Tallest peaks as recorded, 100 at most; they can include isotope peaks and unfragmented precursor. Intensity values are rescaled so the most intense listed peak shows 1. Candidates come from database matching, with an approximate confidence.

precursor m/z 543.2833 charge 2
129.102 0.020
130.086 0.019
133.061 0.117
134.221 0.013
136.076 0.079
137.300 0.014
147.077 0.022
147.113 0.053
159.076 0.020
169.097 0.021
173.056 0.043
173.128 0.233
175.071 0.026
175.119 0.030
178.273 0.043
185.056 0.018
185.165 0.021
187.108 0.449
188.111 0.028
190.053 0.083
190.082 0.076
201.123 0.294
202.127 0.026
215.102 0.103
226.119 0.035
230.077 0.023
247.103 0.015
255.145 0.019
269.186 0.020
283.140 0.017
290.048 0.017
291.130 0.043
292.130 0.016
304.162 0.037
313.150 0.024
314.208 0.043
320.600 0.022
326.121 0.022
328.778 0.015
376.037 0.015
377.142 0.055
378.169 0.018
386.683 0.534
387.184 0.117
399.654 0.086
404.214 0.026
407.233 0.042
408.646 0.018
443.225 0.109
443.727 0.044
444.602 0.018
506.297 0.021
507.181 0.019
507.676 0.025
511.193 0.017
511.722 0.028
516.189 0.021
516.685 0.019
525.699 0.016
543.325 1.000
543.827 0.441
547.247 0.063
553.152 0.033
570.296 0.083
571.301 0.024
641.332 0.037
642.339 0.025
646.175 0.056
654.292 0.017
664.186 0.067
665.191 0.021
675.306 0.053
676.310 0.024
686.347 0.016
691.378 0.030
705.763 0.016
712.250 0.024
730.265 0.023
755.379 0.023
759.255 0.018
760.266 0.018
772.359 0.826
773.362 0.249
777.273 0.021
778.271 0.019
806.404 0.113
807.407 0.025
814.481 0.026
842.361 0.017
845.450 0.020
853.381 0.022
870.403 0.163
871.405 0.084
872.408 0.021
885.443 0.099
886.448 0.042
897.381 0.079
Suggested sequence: SLLPQNEER
ID confidence: 99%
Other possibilities: nothing close
Modified residues: none
Calculated monoisotopic mass: 1084.5513 Da
Mass error: +0.7 ppm
Explained intensity: 39%
Bonds covered: 6 of 8
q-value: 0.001
Protein match: Nuclear autoantigen Sp-100 (Sp100, O35892)
Location: 214-222
Species: Mus musculus
Precursor neutral mass: 1084.552 Da
Termini: one end was not made by the enzyme
Residues the ladder does not order: S1-L2, N6-E7
Fragment ions: a_2 at 173.13; y_1 at 175.12; b_2 at 201.12; b_2 iso1 at 202.13; internal-PQ at 226.12; y_2 at 304.16; b_3 at 314.21; y_6-17^2+ at 378.17; y_6^2+ at 386.68; y_6^2+ iso1 at 387.18; y_7^2+ at 443.23; y_7^2+ iso1 at 443.73; y_4 at 547.25; y_5 at 675.31; y_5 iso1 at 676.31; y_6 at 772.36; y_6 iso1 at 773.36; y_7 at 885.44; y_7 iso1 at 886.45

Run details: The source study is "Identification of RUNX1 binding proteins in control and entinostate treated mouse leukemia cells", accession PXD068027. Sample source (organism): Mus musculus. Conditions of this sample: strain: CM+ leukemia cells (Cbfb+/56M, Mx1-Cre+), mixed C57BL/6;129S background; material: leukemia cells, nuclear lysate; health: acute myeloid leukemia; treatment: vehicle (DMSO); time: 24 h; extract: anti-RUNX1 immunoprecipitation. Digestion: trypsin. The instrument in this experiment was Orbitrap Fusion Lumos; ions were fragmented by HCD.